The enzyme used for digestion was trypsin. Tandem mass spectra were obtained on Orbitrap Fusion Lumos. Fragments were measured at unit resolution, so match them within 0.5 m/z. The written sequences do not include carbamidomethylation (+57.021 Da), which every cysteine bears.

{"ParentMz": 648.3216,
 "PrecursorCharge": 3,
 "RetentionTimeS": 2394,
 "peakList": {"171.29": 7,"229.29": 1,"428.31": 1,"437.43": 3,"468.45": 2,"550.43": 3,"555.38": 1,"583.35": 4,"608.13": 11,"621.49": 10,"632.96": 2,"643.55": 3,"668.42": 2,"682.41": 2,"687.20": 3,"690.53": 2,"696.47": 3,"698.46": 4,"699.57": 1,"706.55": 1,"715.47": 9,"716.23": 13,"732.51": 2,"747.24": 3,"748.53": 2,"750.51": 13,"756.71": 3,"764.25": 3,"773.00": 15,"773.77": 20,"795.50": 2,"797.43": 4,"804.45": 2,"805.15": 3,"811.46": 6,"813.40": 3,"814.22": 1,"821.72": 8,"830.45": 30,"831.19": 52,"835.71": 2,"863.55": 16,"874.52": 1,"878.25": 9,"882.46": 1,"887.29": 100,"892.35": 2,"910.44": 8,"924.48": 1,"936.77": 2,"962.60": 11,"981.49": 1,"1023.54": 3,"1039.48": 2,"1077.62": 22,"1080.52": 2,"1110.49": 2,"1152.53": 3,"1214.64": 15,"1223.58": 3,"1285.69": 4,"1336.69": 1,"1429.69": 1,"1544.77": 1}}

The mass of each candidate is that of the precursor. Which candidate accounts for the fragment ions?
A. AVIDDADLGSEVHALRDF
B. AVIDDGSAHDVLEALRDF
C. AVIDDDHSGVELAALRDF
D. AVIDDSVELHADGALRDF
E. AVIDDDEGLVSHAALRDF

B - AVIDDGSAHDVLEALRDF.

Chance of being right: 0.99
Ion assignments: y(16)^2+ at 887.29 | y(15)^2+ at 830.45 | y(9) at 1077.62 | y(7) at 863.55 | y(10) at 1214.64 | y(14)^2+ at 773.00 | y(6) at 750.51 | y(10)^2+ at 608.13 | y(8) at 962.60 | y(5) at 621.49 | y(13)^2+ at 715.47 | y(16)-H2O^2+ at 878.25 | y(15)-H2O^2+ at 821.72 | b(2) at 171.29 | y(11) at 1285.69 | y(4) at 550.43 | y(11)^2+ at 643.55 | y(12)^2+ at 687.20 | y(3) at 437.43 | y(17)^2+ at 936.77 | b(11) at 1080.52 | b(10) at 981.49 | y(14) at 1544.77